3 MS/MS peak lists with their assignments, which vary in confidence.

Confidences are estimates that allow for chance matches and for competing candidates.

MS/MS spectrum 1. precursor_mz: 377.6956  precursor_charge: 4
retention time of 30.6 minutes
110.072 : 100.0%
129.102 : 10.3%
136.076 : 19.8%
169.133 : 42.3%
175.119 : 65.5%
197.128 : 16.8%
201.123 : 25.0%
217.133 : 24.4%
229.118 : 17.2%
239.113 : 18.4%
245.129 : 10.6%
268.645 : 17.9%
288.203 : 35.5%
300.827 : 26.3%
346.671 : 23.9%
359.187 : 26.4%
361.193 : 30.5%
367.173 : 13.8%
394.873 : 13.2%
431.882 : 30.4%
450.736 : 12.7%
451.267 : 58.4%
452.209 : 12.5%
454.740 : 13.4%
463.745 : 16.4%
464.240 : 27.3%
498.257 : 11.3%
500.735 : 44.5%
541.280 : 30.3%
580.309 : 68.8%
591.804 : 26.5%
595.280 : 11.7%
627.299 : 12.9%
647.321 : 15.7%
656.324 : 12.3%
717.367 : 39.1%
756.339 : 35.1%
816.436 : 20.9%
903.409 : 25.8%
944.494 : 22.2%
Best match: PVETHQVHEYLR
Confidence: 99%
Calculated monoisotopic mass: 1506.7579 Da
Bond coverage: 10 of 11
Organism: Homo sapiens
Neutral mass: 1506.753 Da
Peaks accounted for:
110.072 : 100.0% "imm H"
129.102 : 10.3% "?"
136.076 : 19.8% "imm Y"
169.133 : 42.3% "a2"
175.119 : 65.5% "y1"
197.128 : 16.8% "b2"
201.123 : 25.0% "int(VE-CO)"
217.133 : 24.4% "?"
229.118 : 17.2% "int(VE)"
239.113 : 18.4% "int(TH)"
245.129 : 10.6% "?"
268.645 : 17.9% "?"
288.203 : 35.5% "y2"
300.827 : 26.3% "?"
346.671 : 23.9% "b6^2+"
359.187 : 26.4% "y5^2+"
361.193 : 30.5% "y8^3+"
367.173 : 13.8% "int(THQ)"
394.873 : 13.2% "y9^3+"
431.882 : 30.4% "?"
450.736 : 12.7% "?"
451.267 : 58.4% "y3"
452.209 : 12.5% "?"
454.740 : 13.4% "?"
463.745 : 16.4% "y7-H2O^2+"
464.240 : 27.3% "y7-NH3^2+"
498.257 : 11.3% "?"
500.735 : 44.5% "?"
541.280 : 30.3% "y8^2+"
580.309 : 68.8% "y4"
591.804 : 26.5% "y9^2+"
595.280 : 11.7% "?"
627.299 : 12.9% "?"
647.321 : 15.7% "y10-H2O^2+"
656.324 : 12.3% "y10^2+"
717.367 : 39.1% "y5"
756.339 : 35.1% "?"
816.436 : 20.9% "y6"
903.409 : 25.8% "?"
944.494 : 22.2% "y7"

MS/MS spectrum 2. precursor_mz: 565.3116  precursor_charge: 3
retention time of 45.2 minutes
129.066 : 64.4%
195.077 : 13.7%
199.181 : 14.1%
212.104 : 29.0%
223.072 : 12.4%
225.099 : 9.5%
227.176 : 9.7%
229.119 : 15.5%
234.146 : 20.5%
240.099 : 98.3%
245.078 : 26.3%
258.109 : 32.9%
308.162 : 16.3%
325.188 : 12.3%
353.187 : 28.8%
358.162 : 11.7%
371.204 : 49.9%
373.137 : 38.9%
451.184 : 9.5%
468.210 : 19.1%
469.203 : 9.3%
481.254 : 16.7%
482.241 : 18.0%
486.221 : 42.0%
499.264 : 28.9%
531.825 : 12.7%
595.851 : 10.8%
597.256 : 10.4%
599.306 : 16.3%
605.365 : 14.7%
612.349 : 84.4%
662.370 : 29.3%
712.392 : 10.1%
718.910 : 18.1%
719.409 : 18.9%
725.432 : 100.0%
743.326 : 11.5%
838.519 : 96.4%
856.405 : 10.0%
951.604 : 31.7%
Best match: QQ(deam)LDEQILLLQHSK
Confidence: 75%
Other possibilities: Q(deam)QLDEQILLLQHSK (prob. 25%)
Same sequence; the site is what is uncertain.
Organism: Homo sapiens
Neutral mass: 1692.913 Da
Peaks accounted for (first sequence):
129.066 : 64.4% "?"
195.077 : 13.7% "?"
199.181 : 14.1% "int(IL-CO)"
212.104 : 29.0% "?"
223.072 : 12.4% "?"
225.099 : 9.5% "int(HS)"
227.176 : 9.7% "int(IL)"
229.119 : 15.5% "int(LD)"
234.146 : 20.5% "y2"
240.099 : 98.3% "b2-H2O"
245.078 : 26.3% "int(DE)"
258.109 : 32.9% "b2"
308.162 : 16.3% "?"
325.188 : 12.3% "?"
353.187 : 28.8% "b3-H2O"
358.162 : 11.7% "int(Q(deam)LD)"
371.204 : 49.9% "y3"
373.137 : 38.9% "int(DEQ)"
451.184 : 9.5% "?"
468.210 : 19.1% "b4-H2O"
469.203 : 9.3% "?"
481.254 : 16.7% "y4-H2O"
482.241 : 18.0% "y4-NH3"
486.221 : 42.0% "b4"
499.264 : 28.9% "y4"
531.825 : 12.7% "y9-NH3^2+"
595.851 : 10.8% "y10-H2O^2+"
597.256 : 10.4% "b5-H2O"
599.306 : 16.3% "?"
605.365 : 14.7% "?"
612.349 : 84.4% "y5"
662.370 : 29.3% "y11^2+"
712.392 : 10.1% "?"
718.910 : 18.1% "y12^2+"
719.409 : 18.9% "y12^2+ 13C"
725.432 : 100.0% "y6"
743.326 : 11.5% "b6"
838.519 : 96.4% "y7"
856.405 : 10.0% "b7"
951.604 : 31.7% "y8"

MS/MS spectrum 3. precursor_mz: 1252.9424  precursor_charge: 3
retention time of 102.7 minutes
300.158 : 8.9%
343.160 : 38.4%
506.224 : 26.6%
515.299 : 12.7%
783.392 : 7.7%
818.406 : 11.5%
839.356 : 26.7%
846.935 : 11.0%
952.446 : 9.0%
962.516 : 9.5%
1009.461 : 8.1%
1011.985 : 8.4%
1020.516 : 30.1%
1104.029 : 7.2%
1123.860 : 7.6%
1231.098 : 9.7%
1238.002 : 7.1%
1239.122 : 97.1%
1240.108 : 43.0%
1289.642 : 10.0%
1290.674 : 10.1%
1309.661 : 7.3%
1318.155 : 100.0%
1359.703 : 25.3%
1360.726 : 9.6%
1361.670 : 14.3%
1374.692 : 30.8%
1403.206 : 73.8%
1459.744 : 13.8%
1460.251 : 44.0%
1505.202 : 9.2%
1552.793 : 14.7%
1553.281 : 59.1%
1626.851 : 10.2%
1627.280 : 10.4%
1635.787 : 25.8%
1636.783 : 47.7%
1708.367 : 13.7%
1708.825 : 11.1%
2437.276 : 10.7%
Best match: DVQYFGEIGLGTPPQN(deam)FTVAFDTGSSNLWVPSRR
Confidence: 65%
Other possibilities: DVQYFGEIGLGTPPQ(deam)NFTVAFDTGSSNLWVPSRR (prob. 25%)
Same sequence; the site is what is uncertain.
Organism: Homo sapiens
Neutral mass: 3755.805 Da
Peaks accounted for (first sequence):
300.158 : 8.9% "int(GEI)"
343.160 : 38.4% "b3"
506.224 : 26.6% "b4"
515.299 : 12.7% "y4"
783.392 : 7.7% "?"
818.406 : 11.5% "?"
839.356 : 26.7% "b7"
846.935 : 11.0% "y15^2+"
952.446 : 9.0% "b8"
962.516 : 9.5% "?"
1009.461 : 8.1% "b9"
1011.985 : 8.4% "?"
1020.516 : 30.1% "y18^2+"
1104.029 : 7.2% "?"
1123.860 : 7.6% "?"
1231.098 : 9.7% "?"
1238.002 : 7.1% "?"
1239.122 : 97.1% "y22^2+"
1240.108 : 43.0% "?"
1289.642 : 10.0% "y23^2+"
1290.674 : 10.1% "?"
1309.661 : 7.3% "y24-NH3^2+"
1318.155 : 100.0% "y24^2+"
1359.703 : 25.3% "y12"
1360.726 : 9.6% "?"
1361.670 : 14.3% "?"
1374.692 : 30.8% "y25^2+"
1403.206 : 73.8% "y26^2+"
1459.744 : 13.8% "y27^2+"
1460.251 : 44.0% "y27^2+ 13C"
1505.202 : 9.2% "?"
1552.793 : 14.7% "y29^2+"
1553.281 : 59.1% "?"
1626.851 : 10.2% "?"
1627.280 : 10.4% "?"
1635.787 : 25.8% "?"
1636.783 : 47.7% "?"
1708.367 : 13.7% "?"
1708.825 : 11.1% "?"
2437.276 : 10.7% "?"

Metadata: Taxonomy: Homo sapiens. Protease: trypsin. For these spectra the fragmentation method was HCD.